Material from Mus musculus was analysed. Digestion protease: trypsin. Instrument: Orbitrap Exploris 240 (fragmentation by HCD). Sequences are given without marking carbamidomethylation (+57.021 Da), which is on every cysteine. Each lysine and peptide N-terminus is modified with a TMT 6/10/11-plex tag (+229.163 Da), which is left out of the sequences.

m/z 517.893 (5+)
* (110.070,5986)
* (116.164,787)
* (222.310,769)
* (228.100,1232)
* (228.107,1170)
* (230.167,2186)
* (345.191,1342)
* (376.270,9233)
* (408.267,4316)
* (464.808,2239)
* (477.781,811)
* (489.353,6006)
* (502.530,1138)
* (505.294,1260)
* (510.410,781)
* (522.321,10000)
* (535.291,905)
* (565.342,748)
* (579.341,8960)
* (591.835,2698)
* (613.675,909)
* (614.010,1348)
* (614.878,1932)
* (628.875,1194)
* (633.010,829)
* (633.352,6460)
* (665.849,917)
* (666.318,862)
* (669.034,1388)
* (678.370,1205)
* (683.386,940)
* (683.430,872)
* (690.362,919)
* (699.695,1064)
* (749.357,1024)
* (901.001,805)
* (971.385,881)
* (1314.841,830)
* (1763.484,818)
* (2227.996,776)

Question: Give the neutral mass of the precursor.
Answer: Mass (neutral) 2584.429 Da, computed as (m/z − 1.00728) × 5.

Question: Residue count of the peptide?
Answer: Length: 16 residues.

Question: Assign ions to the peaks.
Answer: y1 +K 376.270; y2 +I 489.353; y4 +GH 683.430; y6++ +RD 477.781; y7++ +D 535.291; y8++ +L 591.835; b1 +D 345.191; b3++ +LK 408.267; b4++ +L 464.808; b5++ +D 522.321; b6++ +N 579.341; b7++ +V 628.875; b14+++ 699.695; imm H 110.070; cleaved tag 230.167

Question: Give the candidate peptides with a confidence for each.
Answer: DLKLDNVM(ox)LDRDGHIK
Chance of being right: 0.99

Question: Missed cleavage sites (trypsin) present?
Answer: The number of missed sites is 2: after K3 and R11.

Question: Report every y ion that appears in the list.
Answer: y1, y2, y4, y6, y7 and y8.